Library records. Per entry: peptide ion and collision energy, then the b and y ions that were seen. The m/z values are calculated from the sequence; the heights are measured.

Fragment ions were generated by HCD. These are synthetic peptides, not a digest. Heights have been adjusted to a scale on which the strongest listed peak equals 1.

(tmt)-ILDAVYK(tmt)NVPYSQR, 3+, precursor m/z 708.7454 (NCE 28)
175.119; 0.30 y1 / 343.254; 0.34 b1 / 390.210; 0.05 y3 / 456.338; 0.11 b2 / 571.365; 0.64 b3 / 610.851; 0.07 y8++
631.400; 0.20 b7++ / 642.402; 0.09 b4 / 650.326; 0.32 y5 / 688.421; 0.43 b8++ / 692.383; 0.18 y9++ / 737.955; 1.00 b9++
741.471; 0.14 b5 / 741.917; 0.05 y10++ / 749.394; 0.07 y6 / 777.435; 0.89 y11++ / 834.949; 0.16 y12++ / 863.437; 0.07 y7
868.013; 0.07 b11++ / 891.491; 0.34 y13++ / 911.529; 0.07 b12++ / 975.559; 0.11 b13++

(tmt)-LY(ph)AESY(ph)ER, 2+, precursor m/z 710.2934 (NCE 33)
175.119; 1.00 y1 / 304.162; 0.19 y2 / 343.254; 0.42 b1 / 547.191; 0.14 y3 / 586.284; 0.28 b2 / 634.223; 0.62 y4
657.321; 0.22 b3 / 763.266; 0.06 y5 / 786.364; 0.67 b4 / 834.303; 0.24 y6 / 873.396; 0.14 b5 / 1077.333; 0.28 y7
1116.425; 0.10 b6 / 1245.468; 0.38 b7

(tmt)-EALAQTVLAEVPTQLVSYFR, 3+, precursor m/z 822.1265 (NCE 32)
175.119; 0.03 y1 / 322.187; 0.03 y2 / 543.334; 0.08 b3 / 555.801; 0.08 y9++ / 572.283; 0.07 y4 / 605.335; 0.04 y10++
614.371; 0.11 b4 / 671.351; 0.04 y5 / 742.430; 0.13 b5 / 784.435; 0.06 y6 / 843.477; 0.20 b6 / 912.494; 0.03 y7
942.546; 0.22 b7 / 1013.541; 0.04 y8 / 1055.630; 0.10 b8 / 1110.594; 1.00 y9 / 1209.663; 0.13 y10 / 1255.710; 0.10 b10
1338.705; 0.11 y11 / 1354.778; 0.05 b11 / 1409.742; 0.11 y12 / 1522.826; 0.08 y13

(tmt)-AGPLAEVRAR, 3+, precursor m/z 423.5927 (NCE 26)
175.119; 0.09 y1 / 246.156; 0.04 y2 / 251.166; 1.00 y4++ / 301.207; 0.03 b1 / 315.688; 0.01 y5++ / 351.206; 0.03 y6++
358.229; 0.25 b2 / 402.257; 0.01 y3 / 455.282; 0.02 b3 / 456.275; 0.06 y8++ / 484.785; 0.08 y9++ / 501.326; 0.03 y4
512.311; 0.09 b8++ / 547.830; 0.07 b9++ / 568.366; 0.19 b4 / 630.368; 0.03 y5 / 639.403; 0.12 b5 / 701.405; 0.03 y6
768.445; 0.37 b6

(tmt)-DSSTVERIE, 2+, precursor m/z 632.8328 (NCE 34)
148.060; 0.14 y1 / 261.145; 0.10 y2 / 345.197; 0.46 b1 / 417.246; 0.26 y3 / 432.229; 0.10 b2 / 502.764; 1.00 b7++
519.261; 0.09 b3 / 559.306; 0.16 b8++ / 620.309; 0.39 b4 / 645.357; 0.05 y5 / 719.377; 0.34 b5 / 746.404; 0.05 y6
833.436; 0.08 y7 / 848.420; 0.26 b6 / 920.468; 0.38 y8

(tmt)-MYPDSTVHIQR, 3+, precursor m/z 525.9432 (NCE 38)
175.119; 0.47 y1 / 277.164; 0.58 y4++ / 303.178; 0.28 y2 / 326.698; 0.07 y5++ / 361.211; 0.52 b1 / 377.222; 0.07 y6++
416.262; 0.69 y3 / 420.738; 0.07 y7++ / 524.274; 1.00 b2 / 526.778; 0.05 y9++ / 553.320; 0.94 y4 / 652.389; 0.28 y5
736.354; 0.62 b4 / 753.437; 0.15 y6 / 823.386; 0.21 b5 / 840.469; 0.16 y7 / 924.433; 0.22 b6 / 955.496; 0.06 y8
1023.502; 0.08 b7

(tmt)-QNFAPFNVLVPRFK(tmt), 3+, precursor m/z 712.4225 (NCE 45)
120.081; 0.30 immonium F / 358.229; 0.39 b1 / 376.276; 0.25 y1 / 388.753; 0.07 y4++ / 438.287; 0.02 y5++ / 472.272; 0.61 b2
494.829; 0.02 y6++ / 523.344; 0.29 y2 / 619.340; 0.62 b3 / 674.919; 0.02 y9++ / 679.445; 0.02 y3 / 690.377; 1.00 b4
723.445; 0.08 y10++ / 758.964; 0.02 y11++ / 776.498; 0.25 y4 / 787.430; 0.03 b5 / 875.566; 0.09 y5 / 889.519; 0.02 y13++
934.498; 0.13 b6 / 988.651; 0.14 y6 / 1048.541; 0.24 b7 / 1087.719; 0.06 y7 / 1147.610; 0.05 b8 / 1201.762; 0.08 y8
1260.694; 0.02 b9 / 1348.830; 0.05 y9 / 1445.883; 0.23 y10 / 1516.920; 0.06 y11 / 1663.989; 0.01 y12 / 1778.031; 0.01 y13